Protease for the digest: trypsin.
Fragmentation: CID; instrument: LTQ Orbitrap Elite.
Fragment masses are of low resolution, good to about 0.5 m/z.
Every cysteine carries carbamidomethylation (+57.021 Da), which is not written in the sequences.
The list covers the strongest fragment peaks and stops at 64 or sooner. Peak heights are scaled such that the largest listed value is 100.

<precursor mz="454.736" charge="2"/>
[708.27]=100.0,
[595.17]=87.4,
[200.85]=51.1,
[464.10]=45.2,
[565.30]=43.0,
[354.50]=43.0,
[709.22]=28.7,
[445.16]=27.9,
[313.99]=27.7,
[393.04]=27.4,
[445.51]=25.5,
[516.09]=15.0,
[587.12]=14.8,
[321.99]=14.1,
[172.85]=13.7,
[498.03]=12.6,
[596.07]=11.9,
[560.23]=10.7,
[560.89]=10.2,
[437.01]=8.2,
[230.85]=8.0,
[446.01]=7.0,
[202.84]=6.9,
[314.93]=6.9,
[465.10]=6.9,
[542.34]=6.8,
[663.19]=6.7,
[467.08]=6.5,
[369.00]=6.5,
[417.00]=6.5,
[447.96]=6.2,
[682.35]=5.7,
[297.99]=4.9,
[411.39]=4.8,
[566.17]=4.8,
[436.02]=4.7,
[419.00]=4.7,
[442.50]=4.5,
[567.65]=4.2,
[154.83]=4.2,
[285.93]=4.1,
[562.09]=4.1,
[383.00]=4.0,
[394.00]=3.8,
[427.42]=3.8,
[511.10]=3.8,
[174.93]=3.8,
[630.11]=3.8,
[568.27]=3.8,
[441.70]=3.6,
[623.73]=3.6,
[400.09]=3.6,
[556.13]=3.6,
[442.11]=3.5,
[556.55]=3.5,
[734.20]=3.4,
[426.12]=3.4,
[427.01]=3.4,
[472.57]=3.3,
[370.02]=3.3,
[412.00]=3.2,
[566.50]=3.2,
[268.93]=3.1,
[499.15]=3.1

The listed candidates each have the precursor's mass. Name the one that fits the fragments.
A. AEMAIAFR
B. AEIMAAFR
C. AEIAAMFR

AEIMAAFR, listed as B. The b and y ions that match come to 10 for A, 15 for B and 11 for C.

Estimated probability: 99%
Fragment assignments: {"172.85": "a2", "174.93": "y1", "200.85": "b2", "313.99": "b3", "321.99": "y2", "354.50": "y6^2+", "393.04": "y3", "394.00": "y3 M+1", "445.16": "b4", "445.51": "precursor-H2O^2+", "464.10": "y4", "465.10": "y4 M+1", "498.03": "b5-H2O", "499.15": "b5-H2O M+1", "516.09": "b5", "587.12": "b6", "595.17": "y5", "596.07": "y5 M+1", "708.27": "y6", "709.22": "y6 M+1", "734.20": "b7"}